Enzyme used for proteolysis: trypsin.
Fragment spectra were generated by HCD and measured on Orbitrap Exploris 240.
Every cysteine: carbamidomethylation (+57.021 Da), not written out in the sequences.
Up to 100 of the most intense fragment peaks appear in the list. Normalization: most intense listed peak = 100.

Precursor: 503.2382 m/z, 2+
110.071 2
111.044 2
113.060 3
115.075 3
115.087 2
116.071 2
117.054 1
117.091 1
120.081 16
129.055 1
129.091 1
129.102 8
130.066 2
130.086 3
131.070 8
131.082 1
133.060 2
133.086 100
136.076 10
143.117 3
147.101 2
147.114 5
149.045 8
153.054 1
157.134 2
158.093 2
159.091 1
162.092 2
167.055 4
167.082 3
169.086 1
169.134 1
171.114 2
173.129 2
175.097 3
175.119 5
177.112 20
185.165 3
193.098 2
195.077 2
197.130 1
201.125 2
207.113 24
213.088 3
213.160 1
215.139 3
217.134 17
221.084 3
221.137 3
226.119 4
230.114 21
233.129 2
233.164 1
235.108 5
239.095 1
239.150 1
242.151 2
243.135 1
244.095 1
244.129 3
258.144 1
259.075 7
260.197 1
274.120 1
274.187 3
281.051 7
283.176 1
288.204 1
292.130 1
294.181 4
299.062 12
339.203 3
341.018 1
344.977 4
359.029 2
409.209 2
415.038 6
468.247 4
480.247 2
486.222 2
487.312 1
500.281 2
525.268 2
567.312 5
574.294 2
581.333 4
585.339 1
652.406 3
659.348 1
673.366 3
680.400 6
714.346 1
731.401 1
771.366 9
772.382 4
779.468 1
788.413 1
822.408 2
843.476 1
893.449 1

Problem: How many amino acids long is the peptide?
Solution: Peptide length = 9 residues.

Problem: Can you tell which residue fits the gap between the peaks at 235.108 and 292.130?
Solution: The match is glycine (G): gap 57.022, residue mass 57.021.

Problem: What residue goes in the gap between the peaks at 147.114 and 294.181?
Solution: The distance between the peaks is 147.067, which fits the residue mass of phenylalanine (F), 147.068.

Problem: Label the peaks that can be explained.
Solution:
147.11  y1 +K
294.18  y2 +F
409.21  y3 +D
480.25  y4 +A
714.35  y6 +SF
771.37  y7 +G
235.11  b2 +SF
292.13  b3 +G
129.10  y1-H2O
130.09  y1-NH3
274.12  b3-H2O
207.11  a2
120.08  imm(F)

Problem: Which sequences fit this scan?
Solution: SFGSFADFK [high]

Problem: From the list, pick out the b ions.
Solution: b2 and b3.